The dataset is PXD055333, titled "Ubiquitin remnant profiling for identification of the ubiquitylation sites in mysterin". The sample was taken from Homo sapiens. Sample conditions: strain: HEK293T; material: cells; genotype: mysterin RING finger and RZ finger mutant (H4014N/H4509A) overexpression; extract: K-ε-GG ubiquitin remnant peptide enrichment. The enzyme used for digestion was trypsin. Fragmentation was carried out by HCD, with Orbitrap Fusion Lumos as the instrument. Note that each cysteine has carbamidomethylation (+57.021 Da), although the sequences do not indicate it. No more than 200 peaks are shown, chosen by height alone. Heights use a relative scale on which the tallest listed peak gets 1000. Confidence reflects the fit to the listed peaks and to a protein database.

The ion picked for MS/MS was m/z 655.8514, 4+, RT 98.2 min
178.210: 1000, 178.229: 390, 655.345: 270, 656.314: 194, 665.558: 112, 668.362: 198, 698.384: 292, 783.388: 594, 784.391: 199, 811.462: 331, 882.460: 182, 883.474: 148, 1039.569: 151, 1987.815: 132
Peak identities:
668.362	y6
783.388	y7
882.460	y8
698.384	b6
811.462	b7
1039.569	b9
784.391	y7 isotope
Peptide matches:
* GERLELLIDK(+114.04)TENLVDSSVTFK (0.90)
Theoretical neutral mass: 2619.3756 Da
Error: +0.4 ppm
Intensity explained: 46%
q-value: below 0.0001
Species: Homo sapiens